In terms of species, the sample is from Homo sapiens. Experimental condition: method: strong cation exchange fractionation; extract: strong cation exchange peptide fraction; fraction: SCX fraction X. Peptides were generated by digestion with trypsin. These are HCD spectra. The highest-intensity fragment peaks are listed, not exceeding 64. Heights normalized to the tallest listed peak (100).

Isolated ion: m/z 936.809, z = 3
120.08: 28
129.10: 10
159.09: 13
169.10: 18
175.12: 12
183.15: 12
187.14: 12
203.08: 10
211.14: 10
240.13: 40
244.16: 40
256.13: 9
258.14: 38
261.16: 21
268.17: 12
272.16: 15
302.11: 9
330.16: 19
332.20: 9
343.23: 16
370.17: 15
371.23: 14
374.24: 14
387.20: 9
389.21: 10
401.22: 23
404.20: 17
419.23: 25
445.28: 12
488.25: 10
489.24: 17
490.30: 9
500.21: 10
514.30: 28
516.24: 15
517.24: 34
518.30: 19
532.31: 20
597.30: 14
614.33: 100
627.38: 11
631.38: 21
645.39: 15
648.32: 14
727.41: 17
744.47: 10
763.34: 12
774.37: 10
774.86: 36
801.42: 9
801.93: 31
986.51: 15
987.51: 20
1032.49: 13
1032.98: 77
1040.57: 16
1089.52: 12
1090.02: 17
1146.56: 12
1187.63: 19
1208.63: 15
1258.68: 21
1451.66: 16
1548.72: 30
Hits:
1. VSALFLLPASNFPPPHLEDN[+0.9840]MLC[+57.0215]PK: confident
Monoisotopic mass: 2807.4026 Da
Taxon: Homo sapiens
Neutral mass: 2807.405 Da
Interpreted peaks:
120.08 → imm F
129.10 → y(1)-H2O
169.10 → b(2)-H2O
240.13 → b(3)-H2O
244.16 → y(2)
256.13 → internal PAS
258.14 → b(3)
272.16 → internal SAL
332.20 → internal ALF
343.23 → a(4)
370.17 → internal PASN
371.23 → b(4)
374.24 → internal LFL
404.20 → y(3)
419.23 → internal SALF
445.28 → internal ALFL
490.30 → a(5)
517.24 → internal PASNF
518.30 → b(5)
631.38 → b(6)
648.32 → y(5)
744.47 → b(7)
763.34 → y(6)
774.86 → y(13)++
1032.98 → y(18)++
1089.52 → y(19)++
1090.02 → y(19)++ isotope
1146.56 → b(21)++
1451.66 → y(12)
1548.72 → y(13)